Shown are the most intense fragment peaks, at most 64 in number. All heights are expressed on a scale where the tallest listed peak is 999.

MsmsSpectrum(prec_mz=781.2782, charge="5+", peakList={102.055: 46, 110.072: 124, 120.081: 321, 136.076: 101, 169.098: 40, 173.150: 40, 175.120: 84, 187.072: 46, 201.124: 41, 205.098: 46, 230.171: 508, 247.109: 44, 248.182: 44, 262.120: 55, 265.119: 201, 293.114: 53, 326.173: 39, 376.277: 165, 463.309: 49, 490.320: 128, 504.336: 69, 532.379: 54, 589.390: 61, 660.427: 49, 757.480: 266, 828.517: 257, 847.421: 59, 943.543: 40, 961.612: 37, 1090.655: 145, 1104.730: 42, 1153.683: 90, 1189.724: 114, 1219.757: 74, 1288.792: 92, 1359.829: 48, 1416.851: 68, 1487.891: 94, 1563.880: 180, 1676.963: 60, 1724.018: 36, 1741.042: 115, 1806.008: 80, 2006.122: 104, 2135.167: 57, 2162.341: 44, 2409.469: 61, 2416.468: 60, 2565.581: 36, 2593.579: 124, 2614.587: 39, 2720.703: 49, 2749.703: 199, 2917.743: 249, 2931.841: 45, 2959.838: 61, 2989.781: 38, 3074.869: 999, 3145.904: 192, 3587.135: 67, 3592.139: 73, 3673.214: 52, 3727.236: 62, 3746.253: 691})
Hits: {"(+229.16)-SSSLK(+229.16)EVVAGAPRPGLLSLAK(+229.16)PLDAPAVNK(+229.16)": "99%"}
Modified residues: a TMT 6/10/11-plex tag on the N-terminus, a TMT 6/10/11-plex tag on K5, a TMT 6/10/11-plex tag on K21 and a TMT 6/10/11-plex tag on K30 | Molecular formula: C165[13C]16H309N41[15N]4O48 | Monoisotopic mass: 3901.3540 Da | Matched intensity: 54% | Bonds covered: 16 of 29 | Protein's organism: Homo sapiens | Precursor neutral mass: 3901.355 Da | Residues the ladder does not order: S1-K5, P12-R13, P14-K21, P22-L23
Matched peaks: y(1) = 376.277; y(2) = 490.320; y(3) = 589.390; y(4) = 660.427; y(5) = 757.480; y(6) = 828.517; y(7) = 943.543; y(9) = 1153.683; y(17) = 2162.341; y(22) = 2614.587; b(5) = 961.612; b(6) = 1090.655; b(7) = 1189.724; b(8) = 1288.792; b(9) = 1359.829; b(10) = 1416.851; b(11) = 1487.891; b(13) = 1741.042; b(21) = 2749.703; b(23) = 2959.838; b(24) = 3074.869; b(25) = 3145.904; b(13)-NH3 = 1724.018; a(23) = 2931.841; internal AP = 169.098; internal DA = 187.072; internal SL = 201.124; internal PLD = 326.173; imm(E) = 102.055; tag ion = 230.171

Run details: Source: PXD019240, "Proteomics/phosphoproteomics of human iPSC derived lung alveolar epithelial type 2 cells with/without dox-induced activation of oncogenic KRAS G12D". The sample derives from Homo sapiens. Conditions of this sample: strain: iPSC line with NKX2-1 GFP and SFTPC tdTomato reporters; material: iPSC-derived alveolar epithelial type 2 cells; genotype: doxycycline-inducible KRAS G12D in AAVS1; extract: whole proteome; tmt mix: doxycycline vs vehicle. Peptides were generated by digestion with trypsin. Run on Q Exactive HF-X. The software merged each recognised isotope cluster into one peak at charge 1.